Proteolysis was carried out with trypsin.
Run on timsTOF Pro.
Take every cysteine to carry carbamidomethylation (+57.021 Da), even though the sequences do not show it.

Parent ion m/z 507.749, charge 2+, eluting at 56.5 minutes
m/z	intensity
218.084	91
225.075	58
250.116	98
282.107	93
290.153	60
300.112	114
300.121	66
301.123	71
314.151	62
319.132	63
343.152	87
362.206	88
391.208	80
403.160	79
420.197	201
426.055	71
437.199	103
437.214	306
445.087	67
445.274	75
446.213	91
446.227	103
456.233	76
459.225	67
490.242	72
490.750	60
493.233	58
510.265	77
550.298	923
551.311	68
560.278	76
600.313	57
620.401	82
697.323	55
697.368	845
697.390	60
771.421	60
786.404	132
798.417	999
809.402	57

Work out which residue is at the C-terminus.
Arginine, written R.

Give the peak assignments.
ion	m/z
y6	798.417
y4	550.298
y5	697.368
y3	437.214
TFL internal	362.206
b5-H2O	560.278
b3-H2O	300.121

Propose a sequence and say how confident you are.
SETFLFDR
P(correct): 99%

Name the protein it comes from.
DNA mismatch repair protein MutS (BKM63_17775, A0A1J7CGP9), residues 374 to 381; number of other genes with the same peptide: 1.

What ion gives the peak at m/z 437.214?
mz=437.214; ion=y3; description=the last 3 residues (FDR), charge 1+

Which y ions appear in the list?
y3, y4, y5 and y6.

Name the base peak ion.
The ion at m/z 798.417 is y6, corresponding to the last 6 residues (TFLFDR), charge 1+.